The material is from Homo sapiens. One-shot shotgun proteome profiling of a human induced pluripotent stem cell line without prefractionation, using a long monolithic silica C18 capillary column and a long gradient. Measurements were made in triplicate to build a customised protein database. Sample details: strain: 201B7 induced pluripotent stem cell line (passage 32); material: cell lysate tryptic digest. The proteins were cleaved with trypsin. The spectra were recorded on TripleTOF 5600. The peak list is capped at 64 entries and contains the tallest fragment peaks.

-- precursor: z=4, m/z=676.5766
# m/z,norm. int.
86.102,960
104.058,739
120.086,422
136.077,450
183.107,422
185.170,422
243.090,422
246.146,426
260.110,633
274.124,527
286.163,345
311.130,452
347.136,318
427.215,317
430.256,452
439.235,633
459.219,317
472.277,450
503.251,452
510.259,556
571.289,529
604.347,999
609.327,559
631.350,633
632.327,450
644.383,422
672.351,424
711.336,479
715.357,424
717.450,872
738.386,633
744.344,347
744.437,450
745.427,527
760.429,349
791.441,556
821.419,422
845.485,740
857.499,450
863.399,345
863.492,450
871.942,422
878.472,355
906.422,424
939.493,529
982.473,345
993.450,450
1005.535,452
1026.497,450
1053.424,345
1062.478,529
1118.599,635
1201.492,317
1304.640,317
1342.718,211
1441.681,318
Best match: MQMNTNQLTSIHADLC(cam)QLC(cam)LLAK
Assignment confidence: highly likely, 90%
Mods: carbamidomethylation on C16 and carbamidomethylation on C19 | Explained intensity: 18% | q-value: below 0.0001 | Source protein: COP9 signalosome complex subunit 3 (COPS3, Q9UNS2) | Protein positions: 131-153
What each peak is: 604.347 y_5 | 845.485 y_7 | 1005.535 y_8 | 1118.599 y_9 | 821.419 y_14²⁺ | 871.942 y_15²⁺ | 260.110 b_2 | 1062.478 b_9